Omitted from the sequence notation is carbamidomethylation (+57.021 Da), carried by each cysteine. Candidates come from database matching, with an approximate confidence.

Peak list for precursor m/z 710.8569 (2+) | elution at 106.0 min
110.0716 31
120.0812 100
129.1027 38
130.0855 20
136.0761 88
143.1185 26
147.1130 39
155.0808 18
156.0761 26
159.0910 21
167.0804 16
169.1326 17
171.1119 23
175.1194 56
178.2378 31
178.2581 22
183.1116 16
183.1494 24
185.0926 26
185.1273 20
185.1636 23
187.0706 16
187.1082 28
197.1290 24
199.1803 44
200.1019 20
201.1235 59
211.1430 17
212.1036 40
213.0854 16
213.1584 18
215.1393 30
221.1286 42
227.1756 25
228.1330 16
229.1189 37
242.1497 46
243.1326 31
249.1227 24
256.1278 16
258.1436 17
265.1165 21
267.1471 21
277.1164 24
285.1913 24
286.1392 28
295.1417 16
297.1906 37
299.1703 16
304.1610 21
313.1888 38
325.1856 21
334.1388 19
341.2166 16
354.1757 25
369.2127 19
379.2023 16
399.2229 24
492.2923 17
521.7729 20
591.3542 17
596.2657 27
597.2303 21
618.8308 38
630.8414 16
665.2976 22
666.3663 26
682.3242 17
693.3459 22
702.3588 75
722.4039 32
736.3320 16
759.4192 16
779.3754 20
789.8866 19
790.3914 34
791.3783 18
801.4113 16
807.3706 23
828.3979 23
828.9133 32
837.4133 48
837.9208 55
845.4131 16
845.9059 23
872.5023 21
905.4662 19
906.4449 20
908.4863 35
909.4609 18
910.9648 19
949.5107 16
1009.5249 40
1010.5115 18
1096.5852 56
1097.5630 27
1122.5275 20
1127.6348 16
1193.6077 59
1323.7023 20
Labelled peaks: 156.0761 (y(1) +H); 665.2976 (y(6)); 736.3320 (y(7) +A); 807.3706 (y(8) +A); 906.4449 (y(9) +V); 242.1497 (b(3) +GAL); 313.1888 (b(4) +A); 285.1913 (a(4)); 110.0716 (H immonium); 120.0812 (F immonium); 136.0761 (Y immonium)
Proposed peptide: GALAAMVAAAGYFAH (moderate)
Neutral mass: 1419.699 Da

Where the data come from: Sample organism: Moorella thermoacetica ATCC 39073. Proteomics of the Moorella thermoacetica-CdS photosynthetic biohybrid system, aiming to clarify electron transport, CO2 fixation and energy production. Experimental condition: strain: ATCC 39073. The proteins underwent trypsin digestion. The fragmentation method was HCD, and the measurements were made on Orbitrap Fusion Lumos.